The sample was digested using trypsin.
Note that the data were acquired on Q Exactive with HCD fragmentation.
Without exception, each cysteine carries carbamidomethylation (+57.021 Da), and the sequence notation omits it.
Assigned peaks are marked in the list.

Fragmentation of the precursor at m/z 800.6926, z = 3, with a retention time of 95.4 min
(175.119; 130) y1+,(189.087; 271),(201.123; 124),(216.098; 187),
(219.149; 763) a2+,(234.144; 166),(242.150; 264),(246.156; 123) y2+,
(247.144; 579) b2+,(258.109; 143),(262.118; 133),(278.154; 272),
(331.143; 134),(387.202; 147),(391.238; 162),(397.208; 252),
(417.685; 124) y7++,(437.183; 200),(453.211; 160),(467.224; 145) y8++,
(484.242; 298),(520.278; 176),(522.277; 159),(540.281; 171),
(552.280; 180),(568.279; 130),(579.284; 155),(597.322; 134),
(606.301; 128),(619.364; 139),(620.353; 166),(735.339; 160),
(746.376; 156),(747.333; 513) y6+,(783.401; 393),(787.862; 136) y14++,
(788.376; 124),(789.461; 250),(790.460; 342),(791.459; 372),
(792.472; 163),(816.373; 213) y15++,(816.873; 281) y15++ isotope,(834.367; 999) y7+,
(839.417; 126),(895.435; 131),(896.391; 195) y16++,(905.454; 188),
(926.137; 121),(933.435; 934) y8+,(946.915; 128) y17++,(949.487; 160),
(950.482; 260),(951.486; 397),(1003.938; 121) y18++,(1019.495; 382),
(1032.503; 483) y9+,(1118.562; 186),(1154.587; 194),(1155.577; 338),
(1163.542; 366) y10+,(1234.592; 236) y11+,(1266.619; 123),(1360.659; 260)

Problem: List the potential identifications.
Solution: VFFNTCGPNEAMVVSGCFHAR, 0.99